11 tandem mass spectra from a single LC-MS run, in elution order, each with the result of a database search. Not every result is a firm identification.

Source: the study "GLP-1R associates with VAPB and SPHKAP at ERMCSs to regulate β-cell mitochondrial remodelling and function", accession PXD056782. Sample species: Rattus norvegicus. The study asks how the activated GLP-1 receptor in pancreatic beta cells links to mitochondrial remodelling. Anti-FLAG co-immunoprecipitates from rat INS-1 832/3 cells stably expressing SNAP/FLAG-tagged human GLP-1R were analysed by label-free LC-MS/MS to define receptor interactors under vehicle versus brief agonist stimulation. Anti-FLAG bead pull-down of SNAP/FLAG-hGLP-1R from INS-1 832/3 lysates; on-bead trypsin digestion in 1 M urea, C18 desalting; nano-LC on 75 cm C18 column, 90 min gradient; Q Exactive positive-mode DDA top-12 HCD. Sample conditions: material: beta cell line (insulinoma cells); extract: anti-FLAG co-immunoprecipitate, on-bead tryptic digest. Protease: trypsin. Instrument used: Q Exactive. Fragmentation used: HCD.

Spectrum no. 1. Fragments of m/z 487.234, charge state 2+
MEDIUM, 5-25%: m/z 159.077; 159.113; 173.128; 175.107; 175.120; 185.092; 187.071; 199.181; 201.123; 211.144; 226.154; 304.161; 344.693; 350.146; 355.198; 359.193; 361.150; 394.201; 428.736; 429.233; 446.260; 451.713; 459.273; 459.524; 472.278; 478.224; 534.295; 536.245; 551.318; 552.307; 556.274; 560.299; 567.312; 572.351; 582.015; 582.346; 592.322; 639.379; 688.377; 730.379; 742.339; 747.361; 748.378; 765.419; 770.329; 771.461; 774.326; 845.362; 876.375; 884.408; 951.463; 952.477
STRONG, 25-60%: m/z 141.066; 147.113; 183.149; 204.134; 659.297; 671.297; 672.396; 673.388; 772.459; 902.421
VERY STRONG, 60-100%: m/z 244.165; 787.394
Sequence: ADGYVLEGK and a sodium ion in place of a proton (+21.982 Da), position not fixed by the fragments
Conf.: 90%
Ion assignments:
ion	m/z
y1+	147.113
a2+	159.077
b2+	187.071
y2+	204.134
y7++	394.201
y8++	451.713
precursor-H2O++	478.224
y5+	567.312
y6+	730.379
a7+	742.339
b7+	770.329
y7+	787.394
y8-H2O+	884.408
y8+	902.421

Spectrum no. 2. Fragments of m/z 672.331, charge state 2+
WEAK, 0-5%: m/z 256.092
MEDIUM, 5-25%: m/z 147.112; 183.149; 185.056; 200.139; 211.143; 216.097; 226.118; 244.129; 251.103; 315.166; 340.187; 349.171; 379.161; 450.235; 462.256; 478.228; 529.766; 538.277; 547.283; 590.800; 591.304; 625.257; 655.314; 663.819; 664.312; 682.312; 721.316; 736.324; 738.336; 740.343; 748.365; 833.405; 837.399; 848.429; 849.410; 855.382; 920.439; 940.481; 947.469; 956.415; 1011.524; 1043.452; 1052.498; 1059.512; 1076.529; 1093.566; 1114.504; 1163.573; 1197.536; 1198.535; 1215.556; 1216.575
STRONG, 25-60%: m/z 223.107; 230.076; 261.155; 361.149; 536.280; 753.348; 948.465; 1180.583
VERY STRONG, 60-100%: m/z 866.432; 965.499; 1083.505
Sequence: YSQVLANGLDNK and a sodium ion in place of a proton (+21.982 Da), position not fixed by the fragments
Conf.: 90%
Ion assignments:
ion	m/z
y1+	147.112
int. SQ	216.097
a2+	223.107
y2-NH3+	244.129
b2+	251.103
y2+	261.155
int. SQV	315.166
b3-H2O+	361.149
b3+	379.161
a4+	450.235
b4+	478.228
y10-H2O++	538.277
y10++	547.283
y11++	590.800
y11++ 13C	591.304
precursor-NH3++	663.819
y6+	682.312
y7-NH3+	736.324
y7+	753.348
b8+	833.405
y8-H2O+	848.429
y8-NH3+	849.410
y8+	866.432
y9-NH3+	948.465
y9+	965.499
y10-NH3+	1076.529
b10+	1083.505
y10+	1093.566
y11-NH3+	1163.573
y11+	1180.583

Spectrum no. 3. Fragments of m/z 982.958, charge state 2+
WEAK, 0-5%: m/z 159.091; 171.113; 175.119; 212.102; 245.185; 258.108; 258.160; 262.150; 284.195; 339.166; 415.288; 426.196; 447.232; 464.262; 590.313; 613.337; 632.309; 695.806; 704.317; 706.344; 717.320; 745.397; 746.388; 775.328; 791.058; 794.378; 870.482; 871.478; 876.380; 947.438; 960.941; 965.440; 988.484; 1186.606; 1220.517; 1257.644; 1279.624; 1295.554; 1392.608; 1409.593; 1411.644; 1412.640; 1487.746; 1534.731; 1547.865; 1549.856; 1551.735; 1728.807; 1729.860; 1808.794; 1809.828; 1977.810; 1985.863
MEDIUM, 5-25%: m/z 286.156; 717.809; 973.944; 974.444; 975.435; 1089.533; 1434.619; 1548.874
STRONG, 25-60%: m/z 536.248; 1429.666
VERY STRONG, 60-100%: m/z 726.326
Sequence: VWLDPNETNEIANANSR with a sodium ion in place of a proton (+21.982 Da); the site is not settled
Conf.: 90%
Ion assignments:
ion	m/z
imm(W)	159.091
y1+	175.119
int. PN	212.102
a2+	258.160
y2+	262.150
b2+	286.156
y4+	447.232
b4+	536.248
y6+	632.309
y7+	745.397
y14-NH3++	775.328
b7+	876.380
precursor-H2O++	973.944
precursor-NH3++	974.444
y9+	988.484
y10+	1089.533
b10+	1220.517
y13-H2O+	1411.644
y13-NH3+	1412.640
y13+	1429.666

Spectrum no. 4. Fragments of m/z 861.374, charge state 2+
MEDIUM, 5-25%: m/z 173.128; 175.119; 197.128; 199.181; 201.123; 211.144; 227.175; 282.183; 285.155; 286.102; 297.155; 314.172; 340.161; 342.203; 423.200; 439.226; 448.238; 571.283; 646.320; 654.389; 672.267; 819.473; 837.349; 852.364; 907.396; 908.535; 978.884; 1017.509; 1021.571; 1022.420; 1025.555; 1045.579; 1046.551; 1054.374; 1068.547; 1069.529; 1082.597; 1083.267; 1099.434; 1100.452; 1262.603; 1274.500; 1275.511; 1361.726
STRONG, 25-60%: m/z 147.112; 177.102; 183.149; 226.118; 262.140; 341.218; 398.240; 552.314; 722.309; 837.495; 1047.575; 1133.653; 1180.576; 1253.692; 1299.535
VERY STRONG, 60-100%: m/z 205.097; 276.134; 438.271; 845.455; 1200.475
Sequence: GFAFVTFDDHDSVDK, carrying a sodium ion in place of a proton (+21.982 Da) at an undetermined site
Conf.: 90%
Ion assignments:
ion	m/z
y1+	147.112
a2+	177.102
b2+	205.097
y2+	262.140
b3+	276.134
b4+	423.200
y4+	448.238
b12-H2O++	672.267
y6+	722.309
y7+	837.349
precursor-H2O++	852.364
y9+	1099.434
y10+	1200.475
b11+	1274.500
b11+ 13C	1275.511
y11+	1299.535

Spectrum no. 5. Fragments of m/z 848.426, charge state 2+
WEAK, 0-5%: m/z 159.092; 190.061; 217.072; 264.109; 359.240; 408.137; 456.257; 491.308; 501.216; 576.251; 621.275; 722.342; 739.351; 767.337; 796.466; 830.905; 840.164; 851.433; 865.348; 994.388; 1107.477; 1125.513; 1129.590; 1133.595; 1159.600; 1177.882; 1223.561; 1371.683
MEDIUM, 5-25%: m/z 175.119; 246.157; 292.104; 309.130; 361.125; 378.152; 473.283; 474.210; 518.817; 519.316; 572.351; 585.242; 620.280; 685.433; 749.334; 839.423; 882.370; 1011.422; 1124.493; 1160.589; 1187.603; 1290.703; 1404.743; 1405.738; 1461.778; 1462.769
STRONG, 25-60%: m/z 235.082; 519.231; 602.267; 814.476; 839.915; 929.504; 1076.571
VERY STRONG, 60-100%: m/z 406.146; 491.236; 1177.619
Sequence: HN(-17.03)GNITFDEIVNIAR
Conf.: 75%
Ion assignments:
ion	m/z
y1+	175.119
b2-H2O+	217.072
b2+	235.082
y2+	246.157
a3+	264.109
b3+	292.104
y3+	359.240
a4+	378.152
b4+	406.146
y4-NH3+	456.257
y4+	473.283
a5+	491.236
b5-H2O+	501.216
b5+	519.231
y5+	572.351
b6-H2O+	602.267
b6+	620.280
y6+	685.433
b7-H2O+	749.334
y7-H2O+	796.466
y7+	814.476
precursor-H2O++	839.423
precursor-NH3++	839.915
b8-NH3+	865.348
b8+	882.370
y8+	929.504
b9-NH3+	994.388
b9+	1011.422
y9+	1076.571
b10-NH3+	1107.477
b10+	1124.493
y10-H2O+	1159.600
y10-NH3+	1160.589
y10+	1177.619
b11+	1223.561
y11+	1290.703
y12+	1404.743
y12+ 13C	1405.738
y13+	1461.778

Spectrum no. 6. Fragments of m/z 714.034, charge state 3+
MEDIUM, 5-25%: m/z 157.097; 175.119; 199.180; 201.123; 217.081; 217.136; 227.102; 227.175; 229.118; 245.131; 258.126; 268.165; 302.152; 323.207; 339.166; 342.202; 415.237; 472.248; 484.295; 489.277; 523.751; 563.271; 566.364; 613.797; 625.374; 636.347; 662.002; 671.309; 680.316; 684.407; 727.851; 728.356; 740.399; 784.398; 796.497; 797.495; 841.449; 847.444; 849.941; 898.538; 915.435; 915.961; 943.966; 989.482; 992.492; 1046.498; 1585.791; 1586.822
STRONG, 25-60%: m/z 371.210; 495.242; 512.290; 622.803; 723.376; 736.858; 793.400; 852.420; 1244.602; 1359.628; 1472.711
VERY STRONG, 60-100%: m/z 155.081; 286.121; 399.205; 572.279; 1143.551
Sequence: (+43.01)-IPGMLIIDTPGHESFSNLR
Conf.: 70%
Ion assignments:
ion	m/z
int. PG	155.081
b1+	157.097
y1+	175.119
int. LI-CO	199.180
int. ID-CO	201.123
int. DT	217.081
int. ML-CO	217.136
int. LI	227.175
int. ID	229.118
int. ML	245.131
int. PGM	286.121
int. GML	302.152
int. IID	342.202
int. PGML	399.205
int. GMLI	415.237
y4-NH3+	472.248
y4+	489.277
y8++	495.242
int. PGMLI	512.290
y9++	523.751
y10-H2O++	563.271
y10++	572.279
y11-H2O++	613.797
y11++	622.803
int. PGMLII	625.374
y5+	636.347
y18+++	662.002
y12-H2O++	671.309
y12++	680.316
y6+	723.376
y13-H2O++	727.851
y13-H2O++ 13C	728.356
y13++	736.858
y14-H2O++	784.398
y14++	793.400
y15++	849.941
y7+	852.420
y17++	943.966
y8+	989.482
y18++	992.492
y9+	1046.498
y10+	1143.551
y11+	1244.602
y12+	1359.628
y13+	1472.711
y14+	1585.791

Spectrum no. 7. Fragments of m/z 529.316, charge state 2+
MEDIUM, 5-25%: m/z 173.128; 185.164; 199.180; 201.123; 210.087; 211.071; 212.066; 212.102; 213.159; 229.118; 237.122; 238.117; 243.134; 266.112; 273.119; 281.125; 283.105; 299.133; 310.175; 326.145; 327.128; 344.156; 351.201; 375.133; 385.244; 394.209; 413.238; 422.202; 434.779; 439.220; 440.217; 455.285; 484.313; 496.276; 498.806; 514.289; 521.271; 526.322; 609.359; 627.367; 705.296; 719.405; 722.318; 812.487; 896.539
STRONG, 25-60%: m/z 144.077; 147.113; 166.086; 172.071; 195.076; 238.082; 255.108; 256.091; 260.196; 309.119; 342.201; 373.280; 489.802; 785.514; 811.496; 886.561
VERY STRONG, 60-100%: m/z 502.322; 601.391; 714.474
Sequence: (+43.01)-QTALVELLK
Conf.: 85%
Ion assignments:
ion	m/z
a1+	144.077
y1+	147.113
b1+	172.071
int. LV-CO	185.164
int. VE-CO	201.123
int. LV	213.159
int. VE	229.118
int. EL	243.134
b2-H2O+	255.108
b2-NH3+	256.091
y2+	260.196
b2+	273.119
b3-H2O+	326.145
b3-NH3+	327.128
int. LVE	342.201
b3+	344.156
y3+	373.280
int. TALV	385.244
int. ALVE	413.238
y8-H2O++	434.779
b4-NH3+	440.217
int. LVEL	455.285
y4-H2O+	484.313
y4+	502.322
y5+	601.391
y6+	714.474
y7+	785.514
y8+	886.561

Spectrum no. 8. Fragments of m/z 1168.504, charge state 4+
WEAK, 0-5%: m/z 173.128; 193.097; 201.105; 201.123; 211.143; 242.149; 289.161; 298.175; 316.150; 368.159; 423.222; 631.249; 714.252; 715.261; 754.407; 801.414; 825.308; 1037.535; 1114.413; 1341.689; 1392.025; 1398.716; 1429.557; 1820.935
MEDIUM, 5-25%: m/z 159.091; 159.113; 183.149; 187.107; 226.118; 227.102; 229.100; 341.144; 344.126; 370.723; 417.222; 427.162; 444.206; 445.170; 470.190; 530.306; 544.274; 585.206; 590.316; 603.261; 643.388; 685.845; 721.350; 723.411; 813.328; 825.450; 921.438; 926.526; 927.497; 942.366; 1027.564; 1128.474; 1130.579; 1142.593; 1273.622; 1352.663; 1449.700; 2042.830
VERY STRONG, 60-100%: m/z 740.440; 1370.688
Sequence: SVEPQDEDEVEGDMLEDEEEEGHWEATALPMDTWPLLQNR at M+2
Conf.: 85%
Ion assignments:
ion	m/z
imm(W)	159.091
a2+	159.113
int. LP-CO	183.149
b2+	187.107
int. PM-CO	201.105
int. LP	211.143
int. PQ	226.118
int. EP	227.102
int. PM	229.100
int. LQ	242.149
y2+	289.161
b3+	316.150
int. PQD	341.144
int. PMD	344.126
y6++	370.723
y3+	417.222
int. EPQD	470.190
y4+	530.306
int. PMDTW	631.249
y5+	643.388
y11++	685.845
int. PQDEDE	714.252
int. PQDEDE 13C	715.261
y6-NH3+	723.411
y6+	740.440
y7+	926.526
y8+	1027.564
b10+	1128.474
y9+	1142.593
y10+	1273.622
y11-H2O+	1352.663
y11+	1370.688
b13+	1429.557

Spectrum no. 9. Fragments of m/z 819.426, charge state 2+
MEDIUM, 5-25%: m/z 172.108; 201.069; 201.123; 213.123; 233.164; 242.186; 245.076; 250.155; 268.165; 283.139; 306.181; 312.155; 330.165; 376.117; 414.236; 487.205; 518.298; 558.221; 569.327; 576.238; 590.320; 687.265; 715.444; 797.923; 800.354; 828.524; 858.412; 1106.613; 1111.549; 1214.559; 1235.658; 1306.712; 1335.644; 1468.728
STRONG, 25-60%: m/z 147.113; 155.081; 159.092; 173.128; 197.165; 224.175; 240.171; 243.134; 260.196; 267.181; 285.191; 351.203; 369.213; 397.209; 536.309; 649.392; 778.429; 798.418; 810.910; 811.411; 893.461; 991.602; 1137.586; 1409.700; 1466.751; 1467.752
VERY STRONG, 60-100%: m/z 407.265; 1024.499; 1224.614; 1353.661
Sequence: (+43.01)-KIESLMDEIEFLK
Conf.: 90%
Ion assignments:
ion	m/z
y1+	147.113
b1+	172.108
int. SL-CO	173.128
int. SL	201.123
y2-H2O+	242.186
int. IE	243.134
int. DE	245.076
y2+	260.196
b2-H2O+	267.181
b2-NH3+	268.165
b2+	285.191
int. IES-H2O	312.155
int. IES	330.165
int. MDE	376.117
b3-NH3+	397.209
y3+	407.265
b3+	414.236
int. DEIE	487.205
y4-H2O+	518.298
y4+	536.309
y5+	649.392
y6+	778.429
precursor-NH3++	810.910
precursor-NH3++ 13C	811.411
y7+	893.461
y8+	1024.499
y9+	1137.586
b10-NH3+	1214.559
y10+	1224.614
y11-H2O+	1335.644
y11+	1353.661
y12+	1466.751
y12+ 13C	1467.752

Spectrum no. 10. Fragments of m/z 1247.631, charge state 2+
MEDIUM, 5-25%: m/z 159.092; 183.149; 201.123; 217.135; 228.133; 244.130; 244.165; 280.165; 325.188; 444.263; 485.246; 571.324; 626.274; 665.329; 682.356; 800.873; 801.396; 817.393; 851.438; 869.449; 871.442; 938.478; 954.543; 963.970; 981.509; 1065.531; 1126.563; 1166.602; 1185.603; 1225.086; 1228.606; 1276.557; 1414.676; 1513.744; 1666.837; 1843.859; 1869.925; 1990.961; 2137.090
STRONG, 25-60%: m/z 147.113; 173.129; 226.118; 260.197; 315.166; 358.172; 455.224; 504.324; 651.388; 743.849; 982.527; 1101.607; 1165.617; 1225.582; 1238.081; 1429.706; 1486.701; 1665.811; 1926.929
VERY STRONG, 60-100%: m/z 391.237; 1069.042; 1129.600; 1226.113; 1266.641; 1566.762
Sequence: (+43.01)-SINPLGGFVHYGEVTNDFIMLK
Conf.: 75%
Ion assignments:
ion	m/z
y1+	147.113
int. VT-CO	173.129
int. VT	201.123
b2-H2O+	226.118
int. IN	228.133
b2+	244.130
y2+	260.197
int. VTN	315.166
int. INP	325.188
b3+	358.172
y3+	391.237
b4+	455.224
y4+	504.324
int. PLGGFV	571.324
y5+	651.388
b7-NH3+	665.329
b7+	682.356
y17++	963.970
y8+	981.509
y19++	1069.042
b11+	1228.606
y11+	1266.641
b13+	1414.676
y12+	1429.706
b14+	1513.744
y13+	1566.762
y14+	1665.811
b17+	1843.859
y16+	1869.925
y17+	1926.929
y19+	2137.090

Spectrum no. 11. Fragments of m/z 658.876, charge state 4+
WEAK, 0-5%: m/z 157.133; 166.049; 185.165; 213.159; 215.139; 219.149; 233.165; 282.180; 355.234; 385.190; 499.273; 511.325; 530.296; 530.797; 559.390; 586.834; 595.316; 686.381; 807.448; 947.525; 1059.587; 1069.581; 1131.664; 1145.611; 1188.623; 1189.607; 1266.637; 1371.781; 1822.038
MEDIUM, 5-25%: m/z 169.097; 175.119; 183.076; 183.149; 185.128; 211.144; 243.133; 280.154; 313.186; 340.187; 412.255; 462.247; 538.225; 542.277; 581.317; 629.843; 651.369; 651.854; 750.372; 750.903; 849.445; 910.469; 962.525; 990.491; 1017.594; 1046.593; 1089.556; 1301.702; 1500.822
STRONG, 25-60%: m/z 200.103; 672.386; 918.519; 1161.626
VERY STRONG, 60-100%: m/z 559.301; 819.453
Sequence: AQLVVIAHDVDPIELVVFLPALCR at M+2
Conf.: 99%
Ion assignments:
ion	m/z
int. IA-CO	157.133
int. PA	169.097
y1+	175.119
b2-NH3+	183.076
int. PI-CO	183.149
int. IA	185.128
int. LV-CO	185.165
b2+	200.103
int. PI	211.144
int. LV	213.159
int. IE-CO	215.139
int. IE	243.133
y5++	280.154
int. LPA	282.180
b3+	313.186
int. PIE	340.187
int. PALC	385.190
b4+	412.255
y4+	462.247
b5+	511.325
y5-NH3+	542.277
y5+	559.301
b11++	581.317
b12++	629.843
y6+	672.386
b13++	686.381
b14++	750.903
b15++	807.448
y7+	819.453
y8+	918.519
b9+	947.525
y9+	1017.594
b10+	1046.593
b11+	1161.626
b13+	1371.781
b14+	1500.822